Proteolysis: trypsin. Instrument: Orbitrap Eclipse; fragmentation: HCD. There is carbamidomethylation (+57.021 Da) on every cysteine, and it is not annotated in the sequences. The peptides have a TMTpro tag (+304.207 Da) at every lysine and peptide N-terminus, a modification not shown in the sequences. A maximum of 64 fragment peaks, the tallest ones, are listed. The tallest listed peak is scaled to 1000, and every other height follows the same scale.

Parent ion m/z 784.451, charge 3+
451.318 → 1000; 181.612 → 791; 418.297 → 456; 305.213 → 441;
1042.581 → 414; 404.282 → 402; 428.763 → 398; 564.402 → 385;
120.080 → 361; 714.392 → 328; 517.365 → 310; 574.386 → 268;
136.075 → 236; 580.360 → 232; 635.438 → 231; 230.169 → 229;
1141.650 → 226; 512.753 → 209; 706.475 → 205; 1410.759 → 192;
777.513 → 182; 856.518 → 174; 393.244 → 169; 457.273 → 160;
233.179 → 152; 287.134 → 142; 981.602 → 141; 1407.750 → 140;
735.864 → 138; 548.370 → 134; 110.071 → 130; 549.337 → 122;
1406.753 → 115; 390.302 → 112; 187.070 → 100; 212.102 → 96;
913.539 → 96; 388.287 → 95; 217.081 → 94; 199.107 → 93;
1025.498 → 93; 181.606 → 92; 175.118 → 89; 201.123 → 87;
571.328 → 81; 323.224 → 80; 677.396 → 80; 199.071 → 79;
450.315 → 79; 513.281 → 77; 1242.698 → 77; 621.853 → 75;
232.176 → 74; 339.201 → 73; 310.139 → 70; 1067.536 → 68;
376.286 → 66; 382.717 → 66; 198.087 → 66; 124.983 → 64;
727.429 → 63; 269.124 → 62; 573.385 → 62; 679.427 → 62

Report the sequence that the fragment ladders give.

Precursor m/z 784.451, charge 3+, neutral mass 2350.331 Da.

The y-ion series, read from the C-terminus, with a start of 19.018 (water plus a proton):
y1 451.318: +432.300 = K(+304.21)
y2 564.402: +113.084 = L/I
y3 635.438: +71.036 = A
y4 706.475: +71.037 = A
y5 777.513: +71.038 = A
y7 981.602: +204.089 = possibly F + G (order not shown)
From the last y ion to the whole peptide (MH+): 1369.74 = a gap, left open

b series | from N-terminus | start H+ (1.007):
b1 404.282: +403.275 = V with the terminal +304.21
b2 517.365: +113.083 = L/I
b3 574.386: +57.021 = G
b 856.518: +282.132 = a gap, left open
b 913.539: +57.021 = G
b 1042.581: +129.042 = E
b 1141.650: +99.069 = V
b 1242.698: +101.048 = T

The complement of y 981.602 lies 128.05 from b 1242.698: Q

Sequence with mass gaps: VLG[282.132 Da]GEVTQ[204.089 Da]AAALK. I and L are not distinguished.

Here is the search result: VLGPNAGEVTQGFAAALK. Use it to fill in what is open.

282.132: PNA, 282.133 by calculation
204.089: GF, 204.090 by calculation
Peptide mass: 2350.351 Da (calculated).

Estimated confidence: 0.90
Assignments:
  120.080 Imm-F
  187.070 int(GE)
  201.123 int(VT)
  212.102 int(PN)
  269.124 int(GPN)
  287.134 int(TQG)
  305.213 intact tag
  376.286 a1
  404.282 b1
  451.318 y1
  517.365 b2
  564.402 y2
  574.386 b3
  635.438 y3
  706.475 y4
  777.513 y5
  856.518 b6
  913.539 b7
  981.602 y7
  1042.581 b8
  1141.650 b9
  1242.698 b10
  1410.759 b12-NH3